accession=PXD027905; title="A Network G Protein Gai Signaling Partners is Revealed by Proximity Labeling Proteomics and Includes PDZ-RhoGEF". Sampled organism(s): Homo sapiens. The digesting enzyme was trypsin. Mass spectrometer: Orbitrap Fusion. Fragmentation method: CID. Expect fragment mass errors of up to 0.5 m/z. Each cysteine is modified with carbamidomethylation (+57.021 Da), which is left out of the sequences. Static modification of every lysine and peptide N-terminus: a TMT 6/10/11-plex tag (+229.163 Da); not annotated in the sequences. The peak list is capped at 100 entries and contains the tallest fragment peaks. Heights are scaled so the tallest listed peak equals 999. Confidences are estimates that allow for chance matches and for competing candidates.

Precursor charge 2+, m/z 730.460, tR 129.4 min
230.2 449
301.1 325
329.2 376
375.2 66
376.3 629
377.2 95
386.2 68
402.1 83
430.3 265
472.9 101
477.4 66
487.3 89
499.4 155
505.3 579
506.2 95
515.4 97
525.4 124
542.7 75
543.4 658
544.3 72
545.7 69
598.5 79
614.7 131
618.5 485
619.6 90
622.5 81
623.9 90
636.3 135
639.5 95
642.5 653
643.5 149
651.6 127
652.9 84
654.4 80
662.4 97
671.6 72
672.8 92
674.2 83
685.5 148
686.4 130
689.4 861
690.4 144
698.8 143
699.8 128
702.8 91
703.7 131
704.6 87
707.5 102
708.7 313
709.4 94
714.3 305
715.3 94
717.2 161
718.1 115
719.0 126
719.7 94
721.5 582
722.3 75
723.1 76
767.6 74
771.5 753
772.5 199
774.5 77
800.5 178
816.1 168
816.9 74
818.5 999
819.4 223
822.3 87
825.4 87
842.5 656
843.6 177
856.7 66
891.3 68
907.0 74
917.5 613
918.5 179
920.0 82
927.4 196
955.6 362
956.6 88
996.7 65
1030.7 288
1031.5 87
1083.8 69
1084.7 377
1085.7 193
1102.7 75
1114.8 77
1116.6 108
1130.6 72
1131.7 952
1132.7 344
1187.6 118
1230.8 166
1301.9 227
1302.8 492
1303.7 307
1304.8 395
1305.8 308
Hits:
  VTLVEAIEK	very strong
Calculated mass: 1458.9063 Da
From protein: Microtubule-actin cross-linking factor 1, isoforms 1/2/3/4/5 (MACF1, Q9UPN3)
Residues whose order the peaks leave open: none
Identified fragments:
301.1 → a1
329.2 → b1
376.3 → y1
377.2 → y1 isotope
430.3 → b2
487.3 → y2-H2O
505.3 → y2
506.2 → y2 isotope
515.4 → a3
525.4 → b3-H2O
543.4 → b3
544.3 → b3 isotope
618.5 → y3
619.6 → y3 isotope
642.5 → b4
643.5 → b4 isotope
689.4 → y4
690.4 → y4 isotope
721.5 → parent-H2O++
771.5 → b5
772.5 → b5 isotope
800.5 → y5-H2O
818.5 → y5
819.4 → y5 isotope
842.5 → b6
843.6 → b6 isotope
917.5 → y6
918.5 → y6 isotope
955.6 → b7
956.6 → b7 isotope
1030.7 → y7
1031.5 → y7 isotope
1084.7 → b8
1085.7 → b8 isotope
1114.8 → y8-NH3
1131.7 → y8
1132.7 → y8 isotope